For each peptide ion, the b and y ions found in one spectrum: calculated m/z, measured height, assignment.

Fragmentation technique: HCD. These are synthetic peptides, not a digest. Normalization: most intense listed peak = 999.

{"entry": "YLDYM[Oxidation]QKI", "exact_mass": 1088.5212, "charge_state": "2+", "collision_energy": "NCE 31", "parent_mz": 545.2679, "mz_array": [132.102, 260.197, 277.155, 388.255, 392.182, 463.736, 535.291, 698.354, 813.381, 926.465], "intensity_array": [50, 140, 220, 70, 120, 40, 140, 230, 999, 300], "annotation": ["y1", "y2", "b2", "y3", "b3", "y7^2", "y4", "y5", "y6", "y7"]}

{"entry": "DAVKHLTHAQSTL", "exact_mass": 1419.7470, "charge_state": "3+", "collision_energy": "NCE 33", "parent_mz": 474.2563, "mz_array": [132.102, 187.071, 233.150, 276.150, 286.140, 320.182, 379.196, 383.216, 414.235, 451.746, 487.264, 551.294, 594.810, 645.333, 664.378, 757.384, 765.425, 902.484, 973.521], "intensity_array": [999, 300, 200, 30, 100, 10, 20, 20, 20, 220, 460, 649, 230, 60, 50, 30, 30, 30, 30], "annotation": ["y1", "b2", "y2", "b5^2", "b3", "y3", "y7^2", "b7^2", "b4", "b8^2", "b9^2", "b5", "b11^2", "b12^2", "b6", "y7", "b7", "b8", "b9"]}

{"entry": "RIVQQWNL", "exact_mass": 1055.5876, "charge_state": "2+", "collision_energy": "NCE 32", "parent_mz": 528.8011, "mz_array": [132.102, 246.145, 249.163, 270.192, 313.193, 369.261, 406.232, 463.254, 497.319, 625.378, 811.457, 925.500], "intensity_array": [150, 150, 110, 70, 50, 320, 40, 50, 410, 999, 340, 180], "annotation": ["y1", "y2", "b4^2", "b2", "b5^2", "b3", "b6^2", "b7^2", "b4", "b5", "b6", "b7"]}

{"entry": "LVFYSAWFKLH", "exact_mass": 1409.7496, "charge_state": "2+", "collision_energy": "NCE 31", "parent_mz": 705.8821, "mz_array": [156.077, 213.160, 269.161, 360.228, 397.256, 444.740, 526.272, 544.324, 599.806, 649.340, 730.404, 801.441, 888.473, 1051.536, 1198.604, 1255.687], "intensity_array": [699, 999, 180, 380, 220, 90, 140, 250, 509, 90, 290, 240, 679, 430, 529, 80], "annotation": ["y1", "b2", "y2", "b3", "y3", "y7^2", "y8^2", "y4", "y9^2", "y10^2", "y5", "y6", "y7", "y8", "y9", "b10"]}

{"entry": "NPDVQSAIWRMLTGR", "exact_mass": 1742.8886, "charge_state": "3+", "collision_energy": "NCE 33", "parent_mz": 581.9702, "mz_array": [175.119, 212.103, 327.130, 333.188, 367.211, 426.198, 446.272, 460.250, 516.792, 552.311, 577.313, 595.827, 659.856, 709.390, 766.904, 815.430], "intensity_array": [50, 120, 60, 20, 50, 40, 20, 130, 180, 180, 40, 819, 859, 999, 759, 100], "annotation": ["y1", "b2", "b3", "y3", "y6^2", "b4", "y4", "y7^2", "y8^2", "y9^2", "y5", "y10^2", "y11^2", "y12^2", "y13^2", "y14^2"]}

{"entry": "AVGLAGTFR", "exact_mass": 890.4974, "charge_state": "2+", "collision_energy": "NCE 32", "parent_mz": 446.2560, "mz_array": [171.113, 175.119, 228.134, 322.187, 341.218, 423.235, 480.257, 551.294, 664.378, 721.399, 820.468], "intensity_array": [340, 70, 260, 20, 20, 20, 280, 579, 80, 999, 10], "annotation": ["b2", "y1", "b3", "y2", "b4", "y3", "y4", "y5", "y6", "y7", "y8"]}

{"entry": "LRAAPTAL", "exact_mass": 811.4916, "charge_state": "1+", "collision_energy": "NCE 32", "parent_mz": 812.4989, "mz_array": [270.192, 304.187, 341.230, 401.239, 412.267, 472.277, 610.367, 681.404, 699.415], "intensity_array": [130, 40, 80, 629, 150, 70, 40, 120, 999], "annotation": ["b2", "y3", "b3", "y4", "b4", "y5", "b6", "b7", "y7"]}